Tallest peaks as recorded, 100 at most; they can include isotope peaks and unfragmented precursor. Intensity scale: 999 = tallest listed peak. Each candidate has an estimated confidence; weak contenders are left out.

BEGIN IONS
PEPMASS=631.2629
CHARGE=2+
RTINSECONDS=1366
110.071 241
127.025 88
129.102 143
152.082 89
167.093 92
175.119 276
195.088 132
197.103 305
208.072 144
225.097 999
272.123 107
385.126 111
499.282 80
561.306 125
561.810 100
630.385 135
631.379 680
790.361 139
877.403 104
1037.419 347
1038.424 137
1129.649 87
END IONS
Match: SHC(cam)SPNPC(cam)FR - probable, 90%
Mods: carbamidomethylation on C3 and carbamidomethylation on C8 | Molecular formula: C51H76N18O16S2 | Monoisotopic mass: 1260.5128 Da | Precursor error: -1.2 ppm | Matched intensity: 57% | Bonds covered: 4 of 9 | Protein match: Thrombospondin-3 (THBS3, P49746) | Organism: Homo sapiens | Measured neutral mass: 1260.511 Da
Annotated peaks:
175.12 → y1
790.36 → y6
877.40 → y7
1037.42 → y8
225.10 → b2
385.13 → b3
197.10 → a2
110.07 → imm H
1038.42 → y8 iso1

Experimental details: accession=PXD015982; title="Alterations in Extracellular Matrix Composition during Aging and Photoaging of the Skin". Sample organism: Homo sapiens. The sample: material: skin, forearm (sun-exposed); extract: cellular fraction (NaCl/CHAPS). Digestion enzyme: trypsin. What were the spectra measured on? LTQ Orbitrap Velos.